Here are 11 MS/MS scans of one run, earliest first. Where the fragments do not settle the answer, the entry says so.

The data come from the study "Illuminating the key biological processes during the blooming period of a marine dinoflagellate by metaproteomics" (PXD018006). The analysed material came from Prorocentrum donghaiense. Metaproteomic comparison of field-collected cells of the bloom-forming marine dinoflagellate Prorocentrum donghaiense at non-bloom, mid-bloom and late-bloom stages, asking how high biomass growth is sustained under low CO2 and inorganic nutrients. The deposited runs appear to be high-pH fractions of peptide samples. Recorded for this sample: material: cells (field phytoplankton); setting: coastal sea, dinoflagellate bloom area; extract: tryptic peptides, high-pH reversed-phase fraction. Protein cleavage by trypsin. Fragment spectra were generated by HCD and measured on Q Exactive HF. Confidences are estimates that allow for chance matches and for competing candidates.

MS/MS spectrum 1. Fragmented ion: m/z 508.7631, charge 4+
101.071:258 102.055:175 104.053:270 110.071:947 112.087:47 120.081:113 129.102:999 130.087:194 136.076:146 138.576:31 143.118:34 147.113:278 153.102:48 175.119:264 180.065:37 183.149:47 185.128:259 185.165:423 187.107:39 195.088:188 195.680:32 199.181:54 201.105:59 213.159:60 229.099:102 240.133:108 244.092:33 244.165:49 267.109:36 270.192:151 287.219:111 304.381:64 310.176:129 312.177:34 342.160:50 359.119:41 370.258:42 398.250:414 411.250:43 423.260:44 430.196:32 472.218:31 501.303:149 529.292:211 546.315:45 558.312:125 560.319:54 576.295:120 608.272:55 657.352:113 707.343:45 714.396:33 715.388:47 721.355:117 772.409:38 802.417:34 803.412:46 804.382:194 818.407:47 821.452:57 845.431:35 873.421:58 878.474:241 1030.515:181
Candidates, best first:
1) RLQMQSEKP[Oxidation]VEEHLYK via the M+1 peak	90%
Measured neutral mass: 2031.023 Da (M+1 peak)
Peak annotations:
147.113	y1
310.176	y2
423.260	y3
560.319	y4
818.407	y6
1030.515	y8
270.192	b2
398.250	b3
529.292	b4
657.352	b5
873.421	b7
129.102	y1-H2O
130.087	y1-NH3
370.258	a3
845.431	a7
721.355	int(P[Oxidation]VEEHL)
101.071	imm Q
102.055	imm E
104.053	imm M
110.071	imm H
112.087	imm R-NH3
136.076	imm Y

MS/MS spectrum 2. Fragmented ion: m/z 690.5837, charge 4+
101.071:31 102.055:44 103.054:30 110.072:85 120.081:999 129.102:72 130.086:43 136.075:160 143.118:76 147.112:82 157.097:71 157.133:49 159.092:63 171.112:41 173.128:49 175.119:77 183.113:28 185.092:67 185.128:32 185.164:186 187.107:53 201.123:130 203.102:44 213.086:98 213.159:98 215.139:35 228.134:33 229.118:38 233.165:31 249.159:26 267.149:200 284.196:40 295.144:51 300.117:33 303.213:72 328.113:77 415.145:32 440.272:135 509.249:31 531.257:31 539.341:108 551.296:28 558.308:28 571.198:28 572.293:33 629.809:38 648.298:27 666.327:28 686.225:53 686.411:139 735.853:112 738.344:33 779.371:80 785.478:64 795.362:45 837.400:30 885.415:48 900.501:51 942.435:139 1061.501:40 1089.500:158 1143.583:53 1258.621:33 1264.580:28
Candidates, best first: unidentified
Measured neutral mass: 2758.306 Da

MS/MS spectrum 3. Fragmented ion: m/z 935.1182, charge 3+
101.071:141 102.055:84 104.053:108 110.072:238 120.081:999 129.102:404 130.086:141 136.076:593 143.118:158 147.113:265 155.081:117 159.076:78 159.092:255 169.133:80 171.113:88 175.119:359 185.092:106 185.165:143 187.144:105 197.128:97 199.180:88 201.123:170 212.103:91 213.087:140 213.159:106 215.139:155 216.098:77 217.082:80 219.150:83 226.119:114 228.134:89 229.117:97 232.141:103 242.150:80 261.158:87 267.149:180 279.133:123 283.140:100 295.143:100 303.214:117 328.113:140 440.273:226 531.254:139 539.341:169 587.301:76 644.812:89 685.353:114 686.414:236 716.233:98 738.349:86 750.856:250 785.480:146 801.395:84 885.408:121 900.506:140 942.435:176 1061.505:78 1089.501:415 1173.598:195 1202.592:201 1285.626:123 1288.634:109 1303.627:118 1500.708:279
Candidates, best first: unidentified
Measured neutral mass: 2802.333 Da

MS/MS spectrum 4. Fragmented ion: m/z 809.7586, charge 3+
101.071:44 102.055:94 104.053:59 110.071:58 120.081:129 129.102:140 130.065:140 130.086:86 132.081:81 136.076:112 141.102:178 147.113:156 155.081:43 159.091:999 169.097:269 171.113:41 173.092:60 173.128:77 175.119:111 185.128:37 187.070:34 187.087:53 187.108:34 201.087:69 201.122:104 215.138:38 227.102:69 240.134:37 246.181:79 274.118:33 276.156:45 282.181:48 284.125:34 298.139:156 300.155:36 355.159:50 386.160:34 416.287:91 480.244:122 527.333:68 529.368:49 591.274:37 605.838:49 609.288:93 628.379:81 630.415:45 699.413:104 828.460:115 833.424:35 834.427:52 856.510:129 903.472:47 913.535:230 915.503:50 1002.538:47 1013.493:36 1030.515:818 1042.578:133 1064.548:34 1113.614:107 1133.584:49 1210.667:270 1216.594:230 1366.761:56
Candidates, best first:
1) RVSLATAESDWPAEGPETLGLVK via the M+1 peak	99%
Measured neutral mass: 2426.254 Da (M+1 peak)
Peak annotations:
147.113	y1
246.181	y2
416.287	y4
529.368	y5
630.415	y6
856.510	y8
913.535	y9
1042.578	y10
1113.614	y11
1210.667	y12
605.838	y12++
527.333	b5
628.379	b6
699.413	b7
828.460	b8
1030.515	b10
1216.594	b11
129.102	y1-H2O
130.086	y1-NH3
120.081	b2-NH3++
1013.493	b10-NH3
141.102	int(PA-CO)
155.081	int(GP)
169.097	int(PA)
171.113	int(LG)
173.092	int(AT)
173.128	int(SL-CO)
185.128	int(LA)
187.070	int(EG)
187.108	int(VS)
201.087	int(AE)
201.122	int(SL)
215.138	int(TL)
227.102	int(PE)
284.125	int(EGP)
298.139	int(PAE)
355.159	int(PAEG)
102.055	imm E
159.091	imm W

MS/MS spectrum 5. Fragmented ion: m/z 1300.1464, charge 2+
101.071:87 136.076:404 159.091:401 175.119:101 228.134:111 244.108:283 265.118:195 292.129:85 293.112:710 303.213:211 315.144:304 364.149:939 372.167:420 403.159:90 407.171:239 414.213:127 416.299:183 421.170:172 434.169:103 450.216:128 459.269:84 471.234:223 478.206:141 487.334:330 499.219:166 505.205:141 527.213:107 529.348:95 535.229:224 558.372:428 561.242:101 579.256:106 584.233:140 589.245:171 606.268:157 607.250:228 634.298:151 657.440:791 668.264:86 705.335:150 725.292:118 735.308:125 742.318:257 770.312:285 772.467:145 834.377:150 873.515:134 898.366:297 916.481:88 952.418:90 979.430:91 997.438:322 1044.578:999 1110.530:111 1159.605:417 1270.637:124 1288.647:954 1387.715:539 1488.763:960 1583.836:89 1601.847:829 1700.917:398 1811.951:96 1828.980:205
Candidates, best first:
1) YEAYGWQVLTVEDGNTDVAALRK via the M+1 peak	99%
Measured neutral mass: 2598.278 Da (M+1 peak)
Peak annotations:
303.213	y2
416.299	y3
487.334	y4
558.372	y5
657.440	y6
772.467	y7
873.515	y8
1044.578	y10
1159.605	y11
1288.647	y12
1387.715	y13
1488.763	y14
1601.847	y15
1700.917	y16
1828.980	y17
293.112	b2
364.149	b3
527.213	b4
584.233	b5
770.312	b6
898.366	b7
997.438	b8
1110.530	b9
1270.637	y12-H2O
1583.836	y15-H2O
1811.951	y17-NH3
979.430	b8-H2O
265.118	a2
499.219	a4
742.318	a6
228.134	int(QV)
244.108	int(GW)
292.129	int(AYG)
315.144	int(WQ)
372.167	int(GWQ)
407.171	int(YGW)
414.213	int(WQV)
421.170	int(EAYG)
471.234	int(GWQV)
478.206	int(AYGW)
535.229	int(YGWQ)
101.071	imm Q
136.076	imm Y
159.091	imm W

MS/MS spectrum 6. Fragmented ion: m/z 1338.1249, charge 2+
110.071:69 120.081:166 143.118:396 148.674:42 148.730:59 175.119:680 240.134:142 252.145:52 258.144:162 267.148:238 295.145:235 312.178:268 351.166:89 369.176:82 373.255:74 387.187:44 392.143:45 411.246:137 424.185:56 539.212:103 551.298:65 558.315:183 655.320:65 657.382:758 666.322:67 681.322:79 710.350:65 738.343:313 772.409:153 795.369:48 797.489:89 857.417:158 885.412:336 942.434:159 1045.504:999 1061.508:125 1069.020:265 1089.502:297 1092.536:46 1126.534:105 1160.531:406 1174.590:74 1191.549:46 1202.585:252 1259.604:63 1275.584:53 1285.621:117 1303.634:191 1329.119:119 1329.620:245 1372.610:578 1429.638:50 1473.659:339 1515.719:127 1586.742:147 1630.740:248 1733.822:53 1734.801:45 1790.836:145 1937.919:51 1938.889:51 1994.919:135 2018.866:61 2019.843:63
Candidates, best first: no reliable match
Measured neutral mass: 2674.235 Da

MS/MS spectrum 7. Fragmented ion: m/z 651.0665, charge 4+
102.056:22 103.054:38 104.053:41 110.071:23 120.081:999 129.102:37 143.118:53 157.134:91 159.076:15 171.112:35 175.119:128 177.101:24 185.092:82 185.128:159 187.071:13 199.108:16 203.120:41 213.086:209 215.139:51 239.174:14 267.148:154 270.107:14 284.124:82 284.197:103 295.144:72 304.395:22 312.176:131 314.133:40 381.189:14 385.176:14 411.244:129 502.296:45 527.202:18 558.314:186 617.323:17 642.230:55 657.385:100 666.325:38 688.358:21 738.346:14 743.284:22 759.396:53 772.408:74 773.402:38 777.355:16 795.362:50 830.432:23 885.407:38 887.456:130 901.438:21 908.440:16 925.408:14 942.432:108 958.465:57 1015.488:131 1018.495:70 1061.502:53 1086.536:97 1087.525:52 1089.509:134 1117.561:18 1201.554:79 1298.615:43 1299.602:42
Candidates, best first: no reliable match
Measured neutral mass: 2600.237 Da

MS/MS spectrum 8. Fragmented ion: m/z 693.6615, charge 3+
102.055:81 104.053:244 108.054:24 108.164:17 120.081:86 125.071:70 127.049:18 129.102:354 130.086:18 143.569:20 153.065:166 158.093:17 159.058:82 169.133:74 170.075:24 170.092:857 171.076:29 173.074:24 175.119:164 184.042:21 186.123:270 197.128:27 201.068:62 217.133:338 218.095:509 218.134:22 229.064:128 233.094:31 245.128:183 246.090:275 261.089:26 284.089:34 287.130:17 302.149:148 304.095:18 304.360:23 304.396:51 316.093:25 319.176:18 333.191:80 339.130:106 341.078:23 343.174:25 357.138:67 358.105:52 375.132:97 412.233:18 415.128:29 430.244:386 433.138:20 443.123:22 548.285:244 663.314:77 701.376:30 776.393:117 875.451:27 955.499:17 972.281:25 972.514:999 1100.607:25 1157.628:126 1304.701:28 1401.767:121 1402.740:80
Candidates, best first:
1) NMEN[Deamidated]GMPFGKPVLDLMER	90%
Measured neutral mass: 2077.963 Da
Peak annotations:
175.119	y1
548.285	y4
663.314	y5
776.393	y6
972.514	y8
1100.607	y9
1157.628	y10
1304.701	y11
701.376	y12++
246.090	b2
375.132	b3
158.093	y1-NH3
287.130	y2-NH3
955.499	y8-NH3
229.064	b2-NH3
358.105	b3-NH3
218.095	a2
169.133	int(PV-CO)
186.123	int(GK)
197.128	int(PV)
217.133	int(PF-CO)
233.094	int(ME-CO)
245.128	int(PF)
261.089	int(ME)
302.149	int(PFG)
304.095	int(N[Deamidated]GM)
333.191	int(FGK)
430.244	int(PFGK)
433.138	int(MEN[Deamidated]G)
102.055	imm E
104.053	imm M
120.081	imm F

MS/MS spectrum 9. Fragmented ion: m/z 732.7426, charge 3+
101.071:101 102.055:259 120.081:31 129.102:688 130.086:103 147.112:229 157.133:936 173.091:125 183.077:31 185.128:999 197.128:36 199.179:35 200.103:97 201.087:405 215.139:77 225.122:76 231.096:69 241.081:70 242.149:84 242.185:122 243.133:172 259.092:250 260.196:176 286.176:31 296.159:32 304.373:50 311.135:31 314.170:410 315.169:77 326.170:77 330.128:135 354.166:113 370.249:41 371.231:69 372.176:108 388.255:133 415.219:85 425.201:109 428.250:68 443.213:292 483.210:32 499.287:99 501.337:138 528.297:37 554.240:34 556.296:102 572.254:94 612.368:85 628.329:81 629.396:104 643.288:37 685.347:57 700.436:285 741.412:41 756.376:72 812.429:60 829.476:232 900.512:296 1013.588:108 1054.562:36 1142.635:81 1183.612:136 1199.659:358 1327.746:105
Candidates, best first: none found
Measured neutral mass: 2195.206 Da

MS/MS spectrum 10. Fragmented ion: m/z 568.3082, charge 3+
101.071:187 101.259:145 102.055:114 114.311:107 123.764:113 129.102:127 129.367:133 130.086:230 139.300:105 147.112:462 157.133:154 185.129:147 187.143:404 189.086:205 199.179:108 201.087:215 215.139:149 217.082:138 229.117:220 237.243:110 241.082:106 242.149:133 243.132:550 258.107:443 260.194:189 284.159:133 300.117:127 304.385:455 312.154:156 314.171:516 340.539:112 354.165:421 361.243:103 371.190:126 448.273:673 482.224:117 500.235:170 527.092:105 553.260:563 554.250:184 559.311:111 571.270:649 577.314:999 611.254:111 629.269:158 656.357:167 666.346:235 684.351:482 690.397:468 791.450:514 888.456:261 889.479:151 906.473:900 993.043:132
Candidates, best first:
1) QELLAQ[Deamidated]IDTLESTIK	90%
Measured neutral mass: 1701.903 Da
Peak annotations:
147.112	y1
260.194	y2
361.243	y3
448.273	y4
577.314	y5
690.397	y6
791.450	y7
906.473	y8
258.107	b2
371.190	b3
684.351	b6
129.102	y1-H2O
130.086	y1-NH3
559.311	y5-H2O
888.456	y8-H2O
241.082	b2-NH3
354.165	b3-NH3
666.346	b6-H2O
101.071	a1
656.357	a6
157.133	int(LA-CO)
185.129	int(LA)
187.143	int(TL-CO)
189.086	int(ST)
201.087	int(AQ[Deamidated])
215.139	int(TL)
217.082	int(DT)
229.117	int(ID)
243.132	int(EL)
314.171	int(LAQ[Deamidated])
102.055	imm E

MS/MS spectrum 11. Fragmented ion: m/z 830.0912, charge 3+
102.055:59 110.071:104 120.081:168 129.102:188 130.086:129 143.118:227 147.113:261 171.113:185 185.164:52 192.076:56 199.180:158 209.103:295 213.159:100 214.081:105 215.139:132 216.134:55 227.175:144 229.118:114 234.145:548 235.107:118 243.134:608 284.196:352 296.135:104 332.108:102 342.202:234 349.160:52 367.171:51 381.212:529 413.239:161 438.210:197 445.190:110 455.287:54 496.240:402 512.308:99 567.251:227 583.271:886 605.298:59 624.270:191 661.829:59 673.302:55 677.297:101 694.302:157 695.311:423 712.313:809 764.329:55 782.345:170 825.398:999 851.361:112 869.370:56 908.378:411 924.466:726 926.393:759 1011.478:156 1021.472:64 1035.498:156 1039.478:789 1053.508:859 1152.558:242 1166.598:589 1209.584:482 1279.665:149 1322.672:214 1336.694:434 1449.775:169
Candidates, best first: unidentified
Measured neutral mass: 2487.252 Da